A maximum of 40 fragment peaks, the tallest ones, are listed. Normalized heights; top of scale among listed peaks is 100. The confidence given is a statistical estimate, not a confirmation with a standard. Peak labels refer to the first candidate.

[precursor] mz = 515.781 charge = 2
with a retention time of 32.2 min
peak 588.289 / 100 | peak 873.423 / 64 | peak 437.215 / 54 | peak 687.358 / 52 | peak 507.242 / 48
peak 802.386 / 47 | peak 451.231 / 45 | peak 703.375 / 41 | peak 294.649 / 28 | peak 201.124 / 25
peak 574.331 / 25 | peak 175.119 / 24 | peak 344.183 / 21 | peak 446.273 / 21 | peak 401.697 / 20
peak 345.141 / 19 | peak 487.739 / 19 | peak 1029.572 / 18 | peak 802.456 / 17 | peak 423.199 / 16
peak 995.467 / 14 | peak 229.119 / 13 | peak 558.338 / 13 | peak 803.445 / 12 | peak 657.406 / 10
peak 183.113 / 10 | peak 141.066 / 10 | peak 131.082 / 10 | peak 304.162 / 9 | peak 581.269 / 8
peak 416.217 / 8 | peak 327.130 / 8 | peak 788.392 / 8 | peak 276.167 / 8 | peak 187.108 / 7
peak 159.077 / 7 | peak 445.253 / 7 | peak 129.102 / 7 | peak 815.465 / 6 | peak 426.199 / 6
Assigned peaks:
175.119 y1 +R
276.167 y2 +T
446.273 y4 +GI
574.331 y5 +Q
703.375 y6 +E
229.119 b2 +EV
201.124 a2
Possible sequences:
  EVVEQGITR (99%)
Formula: C43H75N13O16 | Backbone bonds with an ion: 6 of 8 | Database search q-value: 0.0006 | Protein: Small ribosomal subunit protein mS29 (DAP3, P51398) | Stretches of unproven order: E1-V2, G6-I7
Probably mixed in: GTADVHFER, 2+, precursor 516.25. Ions: b2 159.077, y2 304.162, b4 345.141, y3 451.231, b6 581.269, y4 588.289, y5 687.358, y6 802.386, y7 873.423

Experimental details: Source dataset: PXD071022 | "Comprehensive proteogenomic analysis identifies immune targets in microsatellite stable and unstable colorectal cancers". The sample was taken from Homo sapiens. Recorded for this sample: material: primary tumor tissue (colon); clinical group: colorectal adenocarcinoma; extract: HLA class I peptides (W6/32 immunoprecipitation). The peptides were measured without protease digestion. Which instrument? Orbitrap Ascend.